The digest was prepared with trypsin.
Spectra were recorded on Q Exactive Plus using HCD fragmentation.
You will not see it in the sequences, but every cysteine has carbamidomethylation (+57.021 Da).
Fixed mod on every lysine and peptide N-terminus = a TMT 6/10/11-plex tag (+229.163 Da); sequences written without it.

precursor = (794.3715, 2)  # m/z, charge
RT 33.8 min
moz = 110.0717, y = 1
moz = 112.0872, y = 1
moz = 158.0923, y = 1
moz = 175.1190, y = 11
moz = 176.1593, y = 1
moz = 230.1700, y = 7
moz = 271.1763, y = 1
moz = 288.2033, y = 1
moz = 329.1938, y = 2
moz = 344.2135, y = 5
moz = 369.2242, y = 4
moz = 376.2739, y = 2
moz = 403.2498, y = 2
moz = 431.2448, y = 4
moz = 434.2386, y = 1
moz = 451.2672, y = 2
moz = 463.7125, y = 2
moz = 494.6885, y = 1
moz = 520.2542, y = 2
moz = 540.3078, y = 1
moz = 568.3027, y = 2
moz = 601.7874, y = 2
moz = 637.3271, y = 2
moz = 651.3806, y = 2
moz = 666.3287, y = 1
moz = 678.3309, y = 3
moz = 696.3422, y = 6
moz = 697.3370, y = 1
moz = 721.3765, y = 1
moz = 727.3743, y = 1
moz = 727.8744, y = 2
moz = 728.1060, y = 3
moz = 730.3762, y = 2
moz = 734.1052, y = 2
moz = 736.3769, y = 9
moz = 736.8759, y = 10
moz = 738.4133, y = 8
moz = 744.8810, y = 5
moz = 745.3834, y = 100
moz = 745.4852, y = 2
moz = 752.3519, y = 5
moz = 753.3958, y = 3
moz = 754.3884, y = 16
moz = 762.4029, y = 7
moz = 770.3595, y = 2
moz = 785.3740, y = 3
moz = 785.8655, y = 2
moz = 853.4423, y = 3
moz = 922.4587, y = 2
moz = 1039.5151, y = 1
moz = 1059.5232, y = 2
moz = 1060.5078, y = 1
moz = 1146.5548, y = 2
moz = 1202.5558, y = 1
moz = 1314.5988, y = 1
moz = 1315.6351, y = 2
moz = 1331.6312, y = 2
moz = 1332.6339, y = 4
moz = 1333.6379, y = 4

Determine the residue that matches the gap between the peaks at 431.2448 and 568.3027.
The residue mass of histidine (H) is 137.0589, which matches the gap of 137.0579.

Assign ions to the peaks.
110.07 imm H | 112.09 imm R-NH3 | 158.09 y(1)-NH3 | 175.12 y(1) | 230.17 tag ion | 271.18 y(2)-NH3 | 288.20 y(2) | 344.21 b(1) | 403.25 a(2) | 431.24 b(2) | 434.24 y(3)-NH3 | 451.27 y(3) | 463.71 b(7)-H3PO4(2+) | 520.25 b(8)-H3PO4(2+) | 540.31 a(3) | 568.30 b(3) | 601.79 b(9)-H3PO4(2+) | 637.33 b(4)-H3PO4 | 651.38 y(5) | 738.41 y(6) | 745.38 prec-H3PO4(2+) | 752.35 b(5)-H3PO4 | 785.37 prec-H2O(2+) | 785.87 prec-NH3(2+) | 853.44 y(7) | 922.46 y(8)-H3PO4 | 1059.52 y(9)-H3PO4 | 1146.55 y(10)-H3PO4 | 1202.56 b(9)-H3PO4

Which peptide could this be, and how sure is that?
1. NSHS[Phospho]DSSIYIR (confident)

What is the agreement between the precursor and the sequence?
The calculated m/z equals 794.3719; accordingly, the error equals -0.5 ppm.

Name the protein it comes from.
Calmin (Clmn, Q8C5W0), residues 922 to 932.

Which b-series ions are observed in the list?
b1, b2 and b3.